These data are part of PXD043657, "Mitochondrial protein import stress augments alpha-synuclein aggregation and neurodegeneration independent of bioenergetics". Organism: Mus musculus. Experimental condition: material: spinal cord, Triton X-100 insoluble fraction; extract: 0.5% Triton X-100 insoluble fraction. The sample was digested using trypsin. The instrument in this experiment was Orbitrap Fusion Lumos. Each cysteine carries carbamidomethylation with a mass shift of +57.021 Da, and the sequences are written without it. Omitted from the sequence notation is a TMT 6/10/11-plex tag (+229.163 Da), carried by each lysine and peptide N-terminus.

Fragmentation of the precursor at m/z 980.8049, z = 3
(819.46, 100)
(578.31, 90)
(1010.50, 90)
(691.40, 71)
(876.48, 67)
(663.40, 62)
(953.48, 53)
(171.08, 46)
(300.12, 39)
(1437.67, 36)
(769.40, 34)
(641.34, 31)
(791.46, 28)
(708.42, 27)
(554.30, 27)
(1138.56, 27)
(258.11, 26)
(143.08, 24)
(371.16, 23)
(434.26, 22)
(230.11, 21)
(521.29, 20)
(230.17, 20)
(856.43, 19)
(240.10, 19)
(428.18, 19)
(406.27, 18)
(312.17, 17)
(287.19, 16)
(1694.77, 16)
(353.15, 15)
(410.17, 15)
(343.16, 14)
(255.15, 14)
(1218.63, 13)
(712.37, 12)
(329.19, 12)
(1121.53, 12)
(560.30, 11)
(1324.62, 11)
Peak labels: 143.08 [internal-GP[Oxidation]-28], 171.08 [internal-GP[Oxidation]], 230.11 [internal-EQ-28], 230.17 [cleaved tag], 240.10 [internal-EQ-18], 255.15 [y2-17], 258.11 [internal-EQ], 287.19 [b1], 300.12 [internal-P[Oxidation]GE], 312.17 [y3-17], 329.19 [y3], 371.16 [internal-P[Oxidation]P[Oxidation]GS], 406.27 [a2], 428.18 [internal-P[Oxidation]GEQ], 434.26 [b2], 521.29 [b3], 554.30 [y6], 560.30 [b4-18], 578.31 [b4], 641.34 [y7], 663.40 [a5], 691.40 [b5], 712.37 [y8], 769.40 [y9], 791.46 [a6], 819.46 [b6], 856.43 [y10], 876.48 [b7], 953.48 [y11], 1010.50 [y12], 1121.53 [y13-17], 1138.56 [y13], 1324.62 [y15], 1437.67 [y16], 1694.77 [y19]
Proposed peptide: GFSGLQGP[Oxidation]P[Oxidation]GSP[Oxidation]GSP[Oxidation]GEQGPSGASGPAGPR, likely, 70%; or something unlisted, long shot, 30%
Observed mass: 2939.393 Da